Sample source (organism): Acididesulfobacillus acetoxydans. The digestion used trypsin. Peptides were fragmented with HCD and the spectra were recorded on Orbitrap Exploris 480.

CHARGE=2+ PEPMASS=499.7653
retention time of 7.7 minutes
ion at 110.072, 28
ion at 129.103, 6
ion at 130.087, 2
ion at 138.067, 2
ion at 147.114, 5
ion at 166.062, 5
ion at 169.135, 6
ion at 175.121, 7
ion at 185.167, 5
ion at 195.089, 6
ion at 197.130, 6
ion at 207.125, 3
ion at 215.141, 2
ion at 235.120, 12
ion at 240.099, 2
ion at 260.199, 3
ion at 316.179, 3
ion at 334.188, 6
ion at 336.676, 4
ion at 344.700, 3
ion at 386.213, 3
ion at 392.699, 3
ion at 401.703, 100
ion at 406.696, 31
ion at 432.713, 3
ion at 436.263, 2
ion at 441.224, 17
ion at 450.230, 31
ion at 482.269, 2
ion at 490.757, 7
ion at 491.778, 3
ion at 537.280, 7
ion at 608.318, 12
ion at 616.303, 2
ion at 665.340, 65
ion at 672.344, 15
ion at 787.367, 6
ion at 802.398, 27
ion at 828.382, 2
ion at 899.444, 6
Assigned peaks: 175.121 (y1 +R); 537.280 (y5); 608.318 (y6 +A); 665.340 (y7 +G); 802.398 (y8 +H); 401.703 (y8^2); 899.444 (y9 +P); 450.230 (y9^2); 197.130 (b2 +VP); 334.188 (b3 +H); 392.699 (y8-H2O^2); 441.224 (y9-H2O^2); 316.179 (b3-H2O); 169.135 (a2); 490.757 (precursor-H2O^2); 195.089 (internal HG); 207.125 (internal PH-CO); 235.120 (internal PH); 110.072 (immonium H)
Best candidate: VPHGAGFGTR
Probability correct: 99%
Close rivals: -
Modifications: none | Molecular formula: C44H67N15O12 | Precursor mass error: +6.7 ppm | From protein: PSP1 C-terminal domain protein (DEACI_0501, A0A8S0XUY7) | Position in protein: 250-259 | Protein's organism: Acididesulfobacillus acetoxydans | Measured neutral mass: 997.516 Da | Residues whose order the peaks leave open: G6-T9